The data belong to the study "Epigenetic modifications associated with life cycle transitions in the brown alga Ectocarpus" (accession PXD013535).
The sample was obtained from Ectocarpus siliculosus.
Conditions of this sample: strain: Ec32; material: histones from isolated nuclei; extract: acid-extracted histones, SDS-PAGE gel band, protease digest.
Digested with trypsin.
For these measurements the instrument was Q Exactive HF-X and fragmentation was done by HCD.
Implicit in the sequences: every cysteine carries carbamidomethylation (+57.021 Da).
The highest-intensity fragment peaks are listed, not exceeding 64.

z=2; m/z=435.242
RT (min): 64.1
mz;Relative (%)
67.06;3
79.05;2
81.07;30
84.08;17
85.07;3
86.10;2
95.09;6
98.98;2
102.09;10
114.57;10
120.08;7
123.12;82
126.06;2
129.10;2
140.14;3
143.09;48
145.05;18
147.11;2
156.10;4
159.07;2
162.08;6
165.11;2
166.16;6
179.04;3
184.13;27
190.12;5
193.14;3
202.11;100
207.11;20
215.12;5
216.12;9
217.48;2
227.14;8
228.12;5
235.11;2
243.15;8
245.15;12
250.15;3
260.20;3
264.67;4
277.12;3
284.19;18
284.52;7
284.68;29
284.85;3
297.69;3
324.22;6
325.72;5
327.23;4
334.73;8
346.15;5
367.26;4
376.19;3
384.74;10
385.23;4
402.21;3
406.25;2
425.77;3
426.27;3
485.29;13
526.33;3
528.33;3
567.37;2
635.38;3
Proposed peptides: {"SFFEVLK": 0.80}
Precursor neutral mass: 868.469 Da
Peaks accounted for: 84.08 is immonium K-NH3 | 86.10 is immonium L/I | 120.08 is immonium F | 129.10 is y1-H2O | 147.11 is y1 | 207.11 is a2 | 235.11 is b2 | 260.20 is y2 | 635.38 is y5